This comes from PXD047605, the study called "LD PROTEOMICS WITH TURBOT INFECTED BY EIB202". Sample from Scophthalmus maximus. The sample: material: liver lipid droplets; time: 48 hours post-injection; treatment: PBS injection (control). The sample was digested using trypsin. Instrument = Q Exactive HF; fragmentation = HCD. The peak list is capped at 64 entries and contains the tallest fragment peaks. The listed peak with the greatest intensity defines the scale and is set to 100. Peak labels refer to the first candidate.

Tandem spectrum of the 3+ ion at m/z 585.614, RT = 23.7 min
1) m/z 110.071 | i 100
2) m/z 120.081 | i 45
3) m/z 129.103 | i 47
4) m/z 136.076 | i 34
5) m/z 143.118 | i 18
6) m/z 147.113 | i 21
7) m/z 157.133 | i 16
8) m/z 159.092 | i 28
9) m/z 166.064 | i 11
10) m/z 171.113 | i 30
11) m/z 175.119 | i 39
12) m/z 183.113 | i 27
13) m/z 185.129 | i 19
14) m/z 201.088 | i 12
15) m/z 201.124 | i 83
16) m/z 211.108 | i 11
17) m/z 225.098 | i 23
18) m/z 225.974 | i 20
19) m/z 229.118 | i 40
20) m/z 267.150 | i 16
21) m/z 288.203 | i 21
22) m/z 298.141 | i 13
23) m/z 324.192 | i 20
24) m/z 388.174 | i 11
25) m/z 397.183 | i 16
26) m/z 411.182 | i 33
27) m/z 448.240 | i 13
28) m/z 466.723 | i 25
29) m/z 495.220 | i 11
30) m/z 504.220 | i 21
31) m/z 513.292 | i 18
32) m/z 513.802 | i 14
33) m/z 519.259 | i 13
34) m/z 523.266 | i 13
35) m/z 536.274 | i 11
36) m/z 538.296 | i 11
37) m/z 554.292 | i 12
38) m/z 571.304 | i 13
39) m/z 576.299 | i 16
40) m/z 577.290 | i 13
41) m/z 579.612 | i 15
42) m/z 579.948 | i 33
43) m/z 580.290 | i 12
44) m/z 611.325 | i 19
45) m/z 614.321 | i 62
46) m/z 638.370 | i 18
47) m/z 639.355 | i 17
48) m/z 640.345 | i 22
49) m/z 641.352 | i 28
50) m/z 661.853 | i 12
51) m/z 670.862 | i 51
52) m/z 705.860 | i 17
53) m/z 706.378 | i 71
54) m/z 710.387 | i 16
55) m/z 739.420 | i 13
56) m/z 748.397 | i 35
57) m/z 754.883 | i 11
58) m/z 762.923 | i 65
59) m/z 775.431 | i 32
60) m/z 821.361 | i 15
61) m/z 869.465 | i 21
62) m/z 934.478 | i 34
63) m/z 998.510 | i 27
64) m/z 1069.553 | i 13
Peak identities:
- 110.071: imm H
- 136.076: imm Y
- 159.092: imm W
- 175.119: y1
- 225.098: b2
- 288.203: y2
- 298.141: internal PAE
- 411.182: b8^2
- 495.220: b9-18^2
- 504.220: b9^2
- 536.274: y8^2
- 579.612: precursor-18^3
- 748.397: y6
- 821.361: b8
- 934.478: y7
ID: HSSSVADHWYPAELR
Posterior probability: 90%
PTMs: none; Chemical formula: C78H111N23O24; Calculated mass: 1753.8172 Da; Share of listed intensity explained: 27%; Bond coverage: 6 of 14; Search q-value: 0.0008; Order not shown by the fragments: H1-S2, S3-D7, Y10-E13